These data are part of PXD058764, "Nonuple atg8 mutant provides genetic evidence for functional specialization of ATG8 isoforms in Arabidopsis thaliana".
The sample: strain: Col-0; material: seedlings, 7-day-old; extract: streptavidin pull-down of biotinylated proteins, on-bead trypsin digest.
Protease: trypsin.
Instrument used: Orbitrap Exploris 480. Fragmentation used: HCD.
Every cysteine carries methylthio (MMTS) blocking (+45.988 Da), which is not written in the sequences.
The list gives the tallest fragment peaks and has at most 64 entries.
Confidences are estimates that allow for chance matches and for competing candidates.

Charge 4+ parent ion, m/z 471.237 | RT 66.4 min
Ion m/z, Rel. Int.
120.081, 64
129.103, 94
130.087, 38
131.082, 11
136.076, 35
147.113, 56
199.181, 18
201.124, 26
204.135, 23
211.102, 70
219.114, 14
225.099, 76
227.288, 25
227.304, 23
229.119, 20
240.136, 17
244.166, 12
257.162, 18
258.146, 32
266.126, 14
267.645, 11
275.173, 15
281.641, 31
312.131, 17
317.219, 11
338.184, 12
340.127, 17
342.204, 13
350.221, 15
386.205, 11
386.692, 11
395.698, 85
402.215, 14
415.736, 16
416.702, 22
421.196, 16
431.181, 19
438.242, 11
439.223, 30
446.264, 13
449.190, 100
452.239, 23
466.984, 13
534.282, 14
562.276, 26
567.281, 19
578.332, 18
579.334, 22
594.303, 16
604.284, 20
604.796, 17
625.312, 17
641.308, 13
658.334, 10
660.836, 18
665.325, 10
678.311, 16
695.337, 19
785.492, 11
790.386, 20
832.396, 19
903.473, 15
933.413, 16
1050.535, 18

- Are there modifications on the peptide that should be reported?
  Modifications to report: none.

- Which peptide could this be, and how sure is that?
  {"HSSHLIDLFHQYEQK": "high"}

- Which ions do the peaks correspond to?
  120.081 (immonium F); 129.103 (y1-H2O); 130.087 (y1-NH3); 136.076 (immonium Y); 147.113 (y1); 201.124 (int. ID-CO); 225.099 (b2); 229.119 (int. ID); 257.162 (y2-H2O); 258.146 (y2-NH3); 266.126 (int. HQ); 275.173 (y2); 281.641 (b5²⁺); 312.131 (b3); 338.184 (b6²⁺); 342.204 (int. LID); 386.205 (y3-H2O); 386.692 (b7-H2O²⁺); 395.698 (b7²⁺); 416.702 (y6²⁺); 421.196 (a4); 431.181 (b4-H2O); 439.223 (b11³⁺); 449.190 (b4); 452.239 (b8²⁺); 466.984 (p-NH3⁴⁺); 534.282 (a5); 562.276 (b5); 567.281 (y4); 594.303 (b10²⁺); 658.334 (b11²⁺); 660.836 (y10²⁺); 678.311 (y5-NH3); 695.337 (y5); 790.386 (b7); 832.396 (y6); 903.473 (b8); 1050.535 (b9)

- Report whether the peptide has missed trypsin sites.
  Missed cleavages: none.

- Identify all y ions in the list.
  y1, y2, y4, y5, y6 and y10.